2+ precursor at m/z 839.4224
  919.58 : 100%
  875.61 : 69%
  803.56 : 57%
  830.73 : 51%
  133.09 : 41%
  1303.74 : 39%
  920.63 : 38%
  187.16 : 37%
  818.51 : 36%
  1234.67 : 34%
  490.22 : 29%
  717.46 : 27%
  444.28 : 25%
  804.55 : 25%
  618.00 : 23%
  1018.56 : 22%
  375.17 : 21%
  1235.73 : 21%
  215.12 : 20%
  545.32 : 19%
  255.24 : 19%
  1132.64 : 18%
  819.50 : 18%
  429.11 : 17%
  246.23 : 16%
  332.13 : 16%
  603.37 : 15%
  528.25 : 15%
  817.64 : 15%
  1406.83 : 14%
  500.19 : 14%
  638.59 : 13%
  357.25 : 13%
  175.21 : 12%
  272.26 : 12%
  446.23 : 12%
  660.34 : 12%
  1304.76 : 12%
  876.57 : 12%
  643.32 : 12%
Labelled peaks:
- y1, 175.21
- y2-NH3, 255.24
- y2, 272.26
- b4, 444.28
- y11++, 618.00
- a6, 660.34
- y6, 717.46
- b7, 803.56
- p-H2O++, 830.73
- y8, 875.61
- y8 isotope, 876.57
- y11, 1234.67
- y11 isotope, 1235.73
- b13, 1406.83
Rank 1: LSSRPFDASC(cam)ATLPR (0.90)
Molecular formula: C71H116N22O23S
Theoretical neutral mass: 1676.8304 Da
Precursor mass error: -0.1 ppm
Matched intensity: 38%
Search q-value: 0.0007
Protein: Kelch repeat and K+ channel tetramerisation domain containing protein (TGME49_262150, S8F4L7)
Protein positions: 224-238
Organism: Toxoplasma gondii
Precursor neutral mass: 1676.830 Da
Residues whose order the peaks leave open: L1-R4, P5-D7, A8-S9, C10-L13

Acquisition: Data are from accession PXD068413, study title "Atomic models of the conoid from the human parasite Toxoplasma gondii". Origin (species): Toxoplasma gondii. The digesting enzyme was trypsin. Instrument = Orbitrap Eclipse. Fragment m/z values are accurate only to about 0.5.